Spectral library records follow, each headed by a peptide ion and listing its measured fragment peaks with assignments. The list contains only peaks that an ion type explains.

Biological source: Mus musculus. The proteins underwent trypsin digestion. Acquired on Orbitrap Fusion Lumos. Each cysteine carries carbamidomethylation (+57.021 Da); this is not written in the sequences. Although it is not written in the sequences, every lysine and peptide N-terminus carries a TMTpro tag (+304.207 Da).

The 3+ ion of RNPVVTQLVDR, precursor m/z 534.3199
158.092	7	y1-NH3
175.119	65	y1
231.161	12	b1^2+
288.182	9	b2^2+
305.214	28	tag ion
435.775	9	b5^2+
477.297	10	b6-H2O^2+
502.298	9	y4
547.364	13	a2
550.330	31	b7^2+
558.331	39	b2-NH3
606.872	10	b8^2+
630.357	8	y5
713.917	9	b10^2+
731.403	26	y6
754.452	7	b4-NH3
830.471	30	y7
1026.592	39	y9
1140.634	14	y10
1600.943	100	parent
Reliability: 99%

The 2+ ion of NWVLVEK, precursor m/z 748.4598
159.091	12	immonium W
305.214	87	tag ion
388.251	6	y4-NH3^2+
391.262	10	a1
419.257	85	b1
451.319	100	y1
577.341	45	a2
580.362	42	y2
605.336	83	b2
676.407	13	a3
679.430	41	y3
704.404	85	b3
774.510	8	y4-H2O
792.514	49	y4
817.488	36	b4
916.556	11	b5
1045.604	26	b6
Reliability: 99%

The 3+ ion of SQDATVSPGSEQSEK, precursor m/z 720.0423
305.214	57	tag ion
392.245	30	b1
451.319	89	y1
520.303	31	b2
580.362	43	y2
635.331	94	b3
667.393	85	y3
706.368	66	b4
779.420	22	a5
789.404	72	b5-H2O
795.448	26	y4
807.414	100	b5
906.483	39	b6
993.516	53	b7
1165.598	23	y8
Reliability: 99%

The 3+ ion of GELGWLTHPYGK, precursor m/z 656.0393
110.071	58	immonium H
159.091	22	immonium W
211.118	6	int. TH-CO
235.118	6	int. HP
239.113	6	int. TH
244.108	3	int. GW
305.214	32	tag ion
362.235	4	b1
451.319	59	y1
463.283	4	a2
491.278	23	b2
508.341	48	y2
576.367	4	a3
604.362	21	b3
661.383	63	b4
671.403	34	y3
768.456	100	y4
819.467	34	a5
847.461	64	b5
932.551	5	a6
960.545	30	b6
1006.562	4	y6
1033.598	4	a7
1043.582	21	b7-H2O
1061.592	22	b7
Reliability: 99%

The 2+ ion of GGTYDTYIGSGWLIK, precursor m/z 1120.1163
136.075	28	immonium Y
159.091	34	immonium W
244.107	22	int. GW
305.214	27	tag ion
331.140	13	int. SGW
362.235	23	b1
419.257	16	b2
444.224	13	int. SGWL
451.319	100	y1
492.309	16	a3
520.303	21	b3
564.403	41	y2
677.487	17	y3
798.393	85	b5
871.445	10	a6
881.431	19	b6-H2O
899.440	50	b6
920.583	8	y5
1034.508	26	a7
1044.496	15	b7-H2O
1062.504	88	b7
Reliability: 99%